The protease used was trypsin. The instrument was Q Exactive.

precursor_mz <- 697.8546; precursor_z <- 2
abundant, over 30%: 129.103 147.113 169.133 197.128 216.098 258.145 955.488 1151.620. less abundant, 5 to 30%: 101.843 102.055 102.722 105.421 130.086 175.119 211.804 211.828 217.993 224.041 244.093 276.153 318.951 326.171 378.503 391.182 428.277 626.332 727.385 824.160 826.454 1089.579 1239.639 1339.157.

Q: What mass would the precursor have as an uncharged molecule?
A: With 1.00728 as the proton mass, (m/z − 1.00728) × 2 = 1393.695 Da.

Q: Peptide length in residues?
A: Number of residues: 12.

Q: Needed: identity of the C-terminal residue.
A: Arginine, symbol R.

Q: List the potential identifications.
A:
1. NEPVEVTVNTHR, secure

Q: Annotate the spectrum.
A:
  102.055 immonium E
  175.119 y1
  216.098 a2
  244.093 b2
  326.171 EPV internal
  626.332 y5
  727.385 y6
  826.454 y7
  955.488 y8
  1151.620 y10

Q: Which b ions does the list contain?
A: b2.

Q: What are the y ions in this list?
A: y1, y5, y6, y7, y8 and y10.